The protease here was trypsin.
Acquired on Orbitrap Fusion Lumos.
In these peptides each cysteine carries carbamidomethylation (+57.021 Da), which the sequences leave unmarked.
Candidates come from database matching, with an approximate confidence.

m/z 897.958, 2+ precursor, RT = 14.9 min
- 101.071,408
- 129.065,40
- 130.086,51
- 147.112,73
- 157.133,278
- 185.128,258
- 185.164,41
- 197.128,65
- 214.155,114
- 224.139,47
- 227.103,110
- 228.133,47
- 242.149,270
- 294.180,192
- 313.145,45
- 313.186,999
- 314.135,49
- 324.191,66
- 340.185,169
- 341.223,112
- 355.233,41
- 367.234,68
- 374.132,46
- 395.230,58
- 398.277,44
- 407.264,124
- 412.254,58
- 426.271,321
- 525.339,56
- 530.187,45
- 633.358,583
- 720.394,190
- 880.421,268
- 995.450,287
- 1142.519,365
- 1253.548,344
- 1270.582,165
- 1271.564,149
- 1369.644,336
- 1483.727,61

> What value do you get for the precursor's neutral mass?
1793.901 Da, obtained as 2 × (m/z − 1.00728).

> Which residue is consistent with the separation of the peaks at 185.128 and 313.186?
Here the gap is 128.058, a match for glutamine (Q) with its residue mass of 128.059.

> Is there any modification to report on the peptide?
None.

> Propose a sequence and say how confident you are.
1. ALQLVQFDCSPELFK	99%

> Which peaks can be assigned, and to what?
{"313.19": "b3", "633.36": "y5", "101.07": "imm. Q", "1142.52": "y9", "1253.55": "y10-17", "1369.64": "y11", "426.27": "b4", "995.45": "y8", "157.13": "a2", "242.15": "int LQ", "880.42": "y7", "185.13": "b2", "294.18": "y2", "720.39": "y6", "340.19": "int PEL", "1270.58": "y10", "407.26": "y3", "214.16": "int LQ-28", "227.10": "int PE", "147.11": "y1", "1483.73": "b13-18", "525.34": "b5", "130.09": "y1-17", "314.14": "int SPE", "228.13": "int VQ", "398.28": "a4", "355.23": "int LQL"}

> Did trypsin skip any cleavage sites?
No missed sites.

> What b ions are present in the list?
b2, b3, b4 and b5.

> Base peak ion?
The signal at m/z 313.186 corresponds to b3, namely the first 3 residues (ALQ), charge 1+.